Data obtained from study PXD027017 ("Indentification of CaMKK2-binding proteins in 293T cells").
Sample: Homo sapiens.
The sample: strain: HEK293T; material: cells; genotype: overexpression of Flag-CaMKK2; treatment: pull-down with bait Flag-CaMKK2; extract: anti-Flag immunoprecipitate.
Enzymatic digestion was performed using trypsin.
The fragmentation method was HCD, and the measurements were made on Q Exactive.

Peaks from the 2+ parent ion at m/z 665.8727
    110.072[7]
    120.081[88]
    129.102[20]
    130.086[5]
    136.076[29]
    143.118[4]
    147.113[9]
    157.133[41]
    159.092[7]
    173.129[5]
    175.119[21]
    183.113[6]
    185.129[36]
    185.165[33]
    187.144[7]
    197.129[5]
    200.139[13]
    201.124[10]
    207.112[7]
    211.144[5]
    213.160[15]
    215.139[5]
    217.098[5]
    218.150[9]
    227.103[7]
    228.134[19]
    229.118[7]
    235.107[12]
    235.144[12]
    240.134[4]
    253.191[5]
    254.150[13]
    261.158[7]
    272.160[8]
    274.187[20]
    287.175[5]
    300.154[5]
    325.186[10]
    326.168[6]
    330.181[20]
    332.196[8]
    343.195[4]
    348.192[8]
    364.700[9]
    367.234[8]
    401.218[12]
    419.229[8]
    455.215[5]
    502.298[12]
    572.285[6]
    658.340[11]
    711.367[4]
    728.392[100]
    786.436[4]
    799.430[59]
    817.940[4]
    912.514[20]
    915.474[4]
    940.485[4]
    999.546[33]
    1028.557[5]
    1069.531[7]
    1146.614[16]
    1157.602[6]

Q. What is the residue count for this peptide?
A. 12 residues.

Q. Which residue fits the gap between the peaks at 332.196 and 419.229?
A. They sit 87.033 apart, and that matches serine (S) (residue mass 87.032).

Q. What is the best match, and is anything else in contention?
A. ALFSLAPEVEVR (confident, 99%)

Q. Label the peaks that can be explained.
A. 120.081 = immonium F, 157.133 = a(2), 173.129 = int(SL-28), 175.119 = y(1), 183.113 = int(SL-18), 185.129 = b(2), 201.124 = int(SL), 207.112 = int(FS-28), 217.098 = int(FS-18), 227.103 = int(PE), 229.118 = int(EV), 235.107 = int(FS), 254.150 = int(SLA-18), 261.158 = int(LF), 272.160 = int(SLA), 274.187 = y(2), 326.168 = int(PEV), 330.181 = int(LFS-18), 332.196 = b(3), 348.192 = int(LFS), 364.700 = y(6)(2+), 401.218 = b(4)-18, 419.229 = b(4), 455.215 = int(PEVE), 502.298 = y(4), 711.367 = y(6)-17, 728.392 = y(6), 799.430 = y(7), 912.514 = y(8), 999.546 = y(9), 1146.614 = y(10)

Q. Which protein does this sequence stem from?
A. GTP-binding protein 8 (GTPBP8, Q8N3Z3), residues 129 to 140.

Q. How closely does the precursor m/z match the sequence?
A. Calculation gives m/z 665.8719, hence an error of +1.2 ppm.